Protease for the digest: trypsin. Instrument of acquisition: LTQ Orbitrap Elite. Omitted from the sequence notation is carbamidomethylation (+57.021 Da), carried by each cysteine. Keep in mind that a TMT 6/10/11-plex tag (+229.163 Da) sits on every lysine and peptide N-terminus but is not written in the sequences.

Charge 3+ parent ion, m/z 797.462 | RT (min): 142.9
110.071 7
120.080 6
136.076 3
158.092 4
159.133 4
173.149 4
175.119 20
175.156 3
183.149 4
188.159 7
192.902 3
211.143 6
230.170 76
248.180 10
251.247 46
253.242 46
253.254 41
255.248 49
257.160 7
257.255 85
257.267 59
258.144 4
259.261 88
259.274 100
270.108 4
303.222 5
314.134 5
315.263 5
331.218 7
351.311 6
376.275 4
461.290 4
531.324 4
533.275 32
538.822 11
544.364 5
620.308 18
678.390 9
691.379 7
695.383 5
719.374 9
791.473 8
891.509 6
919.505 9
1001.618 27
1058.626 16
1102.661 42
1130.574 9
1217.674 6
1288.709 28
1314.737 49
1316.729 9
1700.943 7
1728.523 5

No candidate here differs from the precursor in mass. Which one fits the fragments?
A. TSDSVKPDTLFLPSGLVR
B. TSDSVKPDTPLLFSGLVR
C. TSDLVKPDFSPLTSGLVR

It's B: TSDSVKPDTPLLFSGLVR. b and y ions matched: 13 for A, 15 for B and 5 for C.

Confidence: 0.99
Fragment assignments:
- imm(F), 120.080
- y1-NH3, 158.092
- y1, 175.119
- tag ion, 230.170
- y2-NH3, 257.160
- SGL internal, 258.144
- a1, 303.222
- PDT internal, 314.134
- b1, 331.218
- y5, 531.324
- b3, 533.275
- b6^2+, 538.822
- SVK internal, 544.364
- b4, 620.308
- y6, 678.390
- a5, 691.379
- b9^2+, 695.383
- b5, 719.374
- y7, 791.473
- y9, 1001.618
- b6-H2O, 1058.626
- y10, 1102.661
- y11, 1217.674
- b8, 1288.709
- y12, 1314.737